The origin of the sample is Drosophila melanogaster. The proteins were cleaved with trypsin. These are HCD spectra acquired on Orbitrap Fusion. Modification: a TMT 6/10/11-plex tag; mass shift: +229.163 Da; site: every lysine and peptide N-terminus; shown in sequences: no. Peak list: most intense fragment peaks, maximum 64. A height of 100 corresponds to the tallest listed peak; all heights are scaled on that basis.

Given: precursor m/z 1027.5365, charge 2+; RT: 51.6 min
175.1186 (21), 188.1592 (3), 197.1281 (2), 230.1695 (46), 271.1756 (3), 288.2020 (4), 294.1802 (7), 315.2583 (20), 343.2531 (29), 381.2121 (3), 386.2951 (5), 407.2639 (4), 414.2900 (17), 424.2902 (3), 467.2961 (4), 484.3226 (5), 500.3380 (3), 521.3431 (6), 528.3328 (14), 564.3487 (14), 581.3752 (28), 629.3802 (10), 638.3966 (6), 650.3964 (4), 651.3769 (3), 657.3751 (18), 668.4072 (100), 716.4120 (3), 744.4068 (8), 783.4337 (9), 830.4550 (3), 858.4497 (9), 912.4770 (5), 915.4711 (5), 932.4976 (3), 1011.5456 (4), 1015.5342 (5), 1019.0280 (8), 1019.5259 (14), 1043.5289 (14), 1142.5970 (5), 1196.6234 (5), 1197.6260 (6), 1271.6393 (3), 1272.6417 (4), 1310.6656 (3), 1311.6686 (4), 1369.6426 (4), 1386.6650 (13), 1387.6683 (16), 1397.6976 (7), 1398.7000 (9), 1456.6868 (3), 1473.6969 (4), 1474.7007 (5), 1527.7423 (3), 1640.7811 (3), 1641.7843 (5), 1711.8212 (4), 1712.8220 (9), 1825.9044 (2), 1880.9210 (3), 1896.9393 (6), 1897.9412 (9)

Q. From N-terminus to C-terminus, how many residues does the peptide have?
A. Residues: 17.

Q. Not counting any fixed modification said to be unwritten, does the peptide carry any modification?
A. No, none to report.

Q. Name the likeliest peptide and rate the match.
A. LANESNGQVEDSPPVIR
Confidence in the match: very strong

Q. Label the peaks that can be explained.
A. 175.1186 y1, 197.1281 internal PV, 230.1695 intact tag, 271.1756 y2-NH3, 288.2020 y2, 294.1802 internal PPV, 315.2583 a1, 343.2531 b1, 381.2121 internal SPPV, 386.2951 a2, 407.2639 internal PPVI, 414.2900 b2, 467.2961 y4-NH3, 484.3226 y4, 500.3380 a3, 528.3328 b3, 564.3487 y5-NH3, 581.3752 y5, 629.3802 a4, 650.3964 y6-H2O, 651.3769 y6-NH3, 657.3751 b4, 668.4072 y6, 716.4120 a5, 744.4068 b5, 783.4337 y7, 830.4550 a6, 858.4497 b6, 912.4770 y8, 915.4711 b7, 1011.5456 y9, 1015.5342 a8, 1019.0280 p-NH3 2+, 1019.5259 p-NH3 2+ isotope, 1043.5289 b8, 1142.5970 b9, 1196.6234 y11, 1197.6260 y11 isotope, 1271.6393 b10, 1272.6417 b10 isotope, 1310.6656 y12, 1311.6686 y12 isotope, 1369.6426 b11-NH3, 1386.6650 b11, 1387.6683 b11 isotope, 1397.6976 y13, 1398.7000 y13 isotope, 1473.6969 b12, 1474.7007 b12 isotope, 1640.7811 y15, 1641.7843 y15 isotope, 1711.8212 y16

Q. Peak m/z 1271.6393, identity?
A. The ion observed at m/z 1271.6393 is b10. It represents the first 10 residues (LANESNGQVE), charge 1+.